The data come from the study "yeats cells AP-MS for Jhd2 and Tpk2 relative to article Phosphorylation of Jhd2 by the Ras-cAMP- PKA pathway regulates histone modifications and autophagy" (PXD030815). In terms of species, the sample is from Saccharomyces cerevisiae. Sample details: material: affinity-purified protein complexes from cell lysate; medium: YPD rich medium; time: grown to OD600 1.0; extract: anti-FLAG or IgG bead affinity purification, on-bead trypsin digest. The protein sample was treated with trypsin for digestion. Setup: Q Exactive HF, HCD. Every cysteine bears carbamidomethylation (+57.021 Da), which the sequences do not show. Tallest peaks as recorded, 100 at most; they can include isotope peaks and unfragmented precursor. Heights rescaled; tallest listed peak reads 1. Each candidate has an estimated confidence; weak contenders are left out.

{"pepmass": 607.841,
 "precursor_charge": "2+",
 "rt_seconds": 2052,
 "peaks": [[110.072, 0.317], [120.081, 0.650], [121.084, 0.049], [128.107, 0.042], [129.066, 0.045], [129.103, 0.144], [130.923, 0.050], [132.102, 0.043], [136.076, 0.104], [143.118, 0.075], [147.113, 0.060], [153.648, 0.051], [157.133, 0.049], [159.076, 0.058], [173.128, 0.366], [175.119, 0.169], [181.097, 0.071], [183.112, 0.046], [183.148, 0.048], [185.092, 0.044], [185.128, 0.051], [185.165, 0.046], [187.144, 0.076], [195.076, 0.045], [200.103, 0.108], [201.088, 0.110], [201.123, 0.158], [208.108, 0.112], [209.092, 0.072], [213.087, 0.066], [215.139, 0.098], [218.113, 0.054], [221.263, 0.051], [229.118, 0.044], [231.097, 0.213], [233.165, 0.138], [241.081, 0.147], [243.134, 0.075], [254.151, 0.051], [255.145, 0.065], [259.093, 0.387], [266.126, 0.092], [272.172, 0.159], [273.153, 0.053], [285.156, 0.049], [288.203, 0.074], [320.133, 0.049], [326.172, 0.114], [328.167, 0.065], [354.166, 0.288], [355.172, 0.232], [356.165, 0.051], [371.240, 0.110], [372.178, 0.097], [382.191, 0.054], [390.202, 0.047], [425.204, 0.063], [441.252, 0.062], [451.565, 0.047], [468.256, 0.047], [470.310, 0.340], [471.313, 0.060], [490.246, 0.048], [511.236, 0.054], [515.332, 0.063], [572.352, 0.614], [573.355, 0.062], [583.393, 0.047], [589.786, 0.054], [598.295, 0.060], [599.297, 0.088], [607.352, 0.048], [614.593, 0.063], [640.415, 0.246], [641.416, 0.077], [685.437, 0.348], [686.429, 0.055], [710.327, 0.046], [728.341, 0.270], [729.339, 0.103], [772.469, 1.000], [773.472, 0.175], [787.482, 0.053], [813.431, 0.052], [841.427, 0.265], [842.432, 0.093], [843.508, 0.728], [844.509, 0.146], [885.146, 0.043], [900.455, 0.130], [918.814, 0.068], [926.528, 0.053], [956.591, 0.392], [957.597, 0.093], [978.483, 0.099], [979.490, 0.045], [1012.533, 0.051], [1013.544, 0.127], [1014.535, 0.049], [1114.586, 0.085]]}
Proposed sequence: EELASLGNIIR (confidence 0.99)
Formula: C52H91N15O18
Matched intensity: 40%
Bonds covered: 8 of 10
Measured neutral mass: 1213.667 Da
Cleavage: one end was not made by the enzyme
Ion assignments:
m/z 175.119: y1
m/z 231.097: a2
m/z 241.081: b2-18
m/z 259.093: b2
m/z 285.156: internal LGN
m/z 288.203: y2
m/z 354.166: b3-18
m/z 372.178: b3
m/z 425.204: b4-18
m/z 515.332: y4
m/z 572.352: y5
m/z 573.355: y5 13C
m/z 685.437: y6
m/z 772.469: y7
m/z 773.472: y7 13C
m/z 843.508: y8
m/z 844.509: y8 13C
m/z 956.591: y9
m/z 957.597: y9 13C